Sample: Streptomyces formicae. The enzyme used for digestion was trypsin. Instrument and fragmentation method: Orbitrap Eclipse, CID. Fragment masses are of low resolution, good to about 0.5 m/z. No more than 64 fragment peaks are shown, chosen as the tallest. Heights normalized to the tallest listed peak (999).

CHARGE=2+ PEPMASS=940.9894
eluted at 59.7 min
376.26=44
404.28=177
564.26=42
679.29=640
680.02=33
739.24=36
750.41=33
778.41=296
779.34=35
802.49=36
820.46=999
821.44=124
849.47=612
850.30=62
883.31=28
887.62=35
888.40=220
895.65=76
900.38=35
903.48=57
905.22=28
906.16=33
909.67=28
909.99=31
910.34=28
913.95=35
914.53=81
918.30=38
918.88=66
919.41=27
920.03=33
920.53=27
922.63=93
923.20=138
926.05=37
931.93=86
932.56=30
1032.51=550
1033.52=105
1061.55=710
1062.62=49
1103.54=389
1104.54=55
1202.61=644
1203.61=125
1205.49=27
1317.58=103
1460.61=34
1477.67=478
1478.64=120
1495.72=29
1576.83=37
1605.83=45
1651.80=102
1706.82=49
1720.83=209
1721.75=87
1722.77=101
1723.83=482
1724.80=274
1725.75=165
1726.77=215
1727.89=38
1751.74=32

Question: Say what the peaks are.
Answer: 820.46 is y8; 1032.51 is y10; 1103.54 is y11; 1202.61 is y12; 1317.58 is y13; 1477.67 is y14; 739.24 is y14 2+; 404.28 is b1; 564.26 is b2; 679.29 is b3; 778.41 is b4; 849.47 is b5; 1061.55 is b7; 1205.49 is b9; 1605.83 is b13; 1706.82 is b14; 802.49 is y8-H2O; 1460.61 is y14-NH3; 376.26 is a1; 750.41 is a4; 931.93 is prec-H2O 2+; 779.34 is b4 isotope; 850.30 is b5 isotope; 1033.52 is y10 isotope; 1062.62 is b7 isotope; 1104.54 is y11 isotope; 1203.61 is y12 isotope; 1478.64 is y14 isotope

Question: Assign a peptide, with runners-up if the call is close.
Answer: [TMTpro]-VC[Carbamidomethyl]DVAPDGSSTLVTR, probability 0.99

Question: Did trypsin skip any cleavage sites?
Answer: The peptide contains none.

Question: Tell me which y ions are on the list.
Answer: y8, y10, y11, y12, y13 and y14.

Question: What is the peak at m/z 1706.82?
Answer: The peak at m/z 1706.82 is assigned to b14, which represents the first 14 residues (VCDVAPDGSSTLVT), charge 1+.

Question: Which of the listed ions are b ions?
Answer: b1, b2, b3, b4, b5, b7, b9, b13 and b14.